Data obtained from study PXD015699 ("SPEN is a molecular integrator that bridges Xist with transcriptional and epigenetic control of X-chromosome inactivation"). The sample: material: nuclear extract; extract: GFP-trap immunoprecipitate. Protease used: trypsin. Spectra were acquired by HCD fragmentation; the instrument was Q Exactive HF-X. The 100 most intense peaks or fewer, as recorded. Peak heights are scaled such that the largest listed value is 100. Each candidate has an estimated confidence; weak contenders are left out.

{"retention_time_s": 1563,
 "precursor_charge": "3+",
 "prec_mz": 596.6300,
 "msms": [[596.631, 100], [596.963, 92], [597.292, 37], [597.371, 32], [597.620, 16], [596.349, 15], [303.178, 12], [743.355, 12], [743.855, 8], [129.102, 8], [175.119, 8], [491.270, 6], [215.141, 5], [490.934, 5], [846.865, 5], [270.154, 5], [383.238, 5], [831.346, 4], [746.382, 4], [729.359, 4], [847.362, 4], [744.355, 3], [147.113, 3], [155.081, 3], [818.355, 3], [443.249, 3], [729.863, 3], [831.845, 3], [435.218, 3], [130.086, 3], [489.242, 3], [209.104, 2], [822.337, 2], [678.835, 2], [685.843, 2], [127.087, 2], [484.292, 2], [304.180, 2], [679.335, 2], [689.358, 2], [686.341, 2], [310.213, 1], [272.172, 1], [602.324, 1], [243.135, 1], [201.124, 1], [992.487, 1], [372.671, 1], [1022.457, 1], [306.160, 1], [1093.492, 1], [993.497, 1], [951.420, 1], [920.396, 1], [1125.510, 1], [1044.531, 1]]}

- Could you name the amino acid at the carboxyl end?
  That is arginine (R).

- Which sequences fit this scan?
  DSDRNRGLQGSLGEQR
Chance of being right: 0.99

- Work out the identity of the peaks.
  175.119	y1+
303.178	y2+
304.180	y2+ isotope
372.671	b6++
489.242	y4+
490.934	y13+++
491.270	y13+++ isotope
596.631	precursor+++
596.963	precursor+++ isotope
602.324	y5+
678.835	b13++
679.335	b13++ isotope
689.358	y6+
729.359	y7-NH3+
743.355	b14++
743.855	b14++ isotope
744.355	b14++ 2nd isotope
746.382	y7+